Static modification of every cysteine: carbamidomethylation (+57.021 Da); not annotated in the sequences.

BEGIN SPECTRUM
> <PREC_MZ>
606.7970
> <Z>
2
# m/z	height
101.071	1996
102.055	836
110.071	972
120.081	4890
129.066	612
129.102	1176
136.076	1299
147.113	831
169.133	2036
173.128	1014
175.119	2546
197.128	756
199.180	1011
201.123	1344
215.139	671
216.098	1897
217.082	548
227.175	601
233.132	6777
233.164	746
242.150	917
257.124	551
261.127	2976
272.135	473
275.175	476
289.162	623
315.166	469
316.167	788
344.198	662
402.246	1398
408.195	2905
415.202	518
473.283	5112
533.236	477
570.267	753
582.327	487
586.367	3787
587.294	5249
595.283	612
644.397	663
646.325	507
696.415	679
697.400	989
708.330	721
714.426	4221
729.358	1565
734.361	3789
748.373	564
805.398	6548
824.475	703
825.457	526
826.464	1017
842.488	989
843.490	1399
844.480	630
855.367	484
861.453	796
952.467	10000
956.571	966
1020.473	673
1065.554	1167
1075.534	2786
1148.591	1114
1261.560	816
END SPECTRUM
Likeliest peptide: M[Oxidation]LFAFPWER (almost certain, 99%)
Mods: oxidation on M1
Elemental formula: C59H81N13O13S
Share of listed intensity explained: 48%
Bonds covered: 6 of 8
Measured neutral mass: 1211.579 Da
Ion assignments:
175.119 y1 +R
587.294 y4 +PWE
734.361 y5 +F
805.398 y6 +A
952.467 y7 +F
1065.554 y8 +L
261.127 b2 +M[Oxidation]L
408.195 b3 +F
570.267 y4-NH3
197.128 b2-CH4SO
344.198 b3-CH4SO
1020.473 b8-H2O
233.132 a2
316.167 int(AFP)
102.055 E immonium
120.081 F immonium

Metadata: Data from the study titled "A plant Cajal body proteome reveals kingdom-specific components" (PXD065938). Biological source: Nicotiana benthamiana. Sample details: material: leaf nuclear fractions and isolated Cajal bodies; extract: fluorescence-activated sorted nuclei and particles, crosslink reversed; method: label-free, Orbitrap Exploris 480, top20 HCD; pooled peak list. Protease for the digest: trypsin. Peaks come from MaxQuant's processed lists, in which most multiply charged fragments are given as 1+.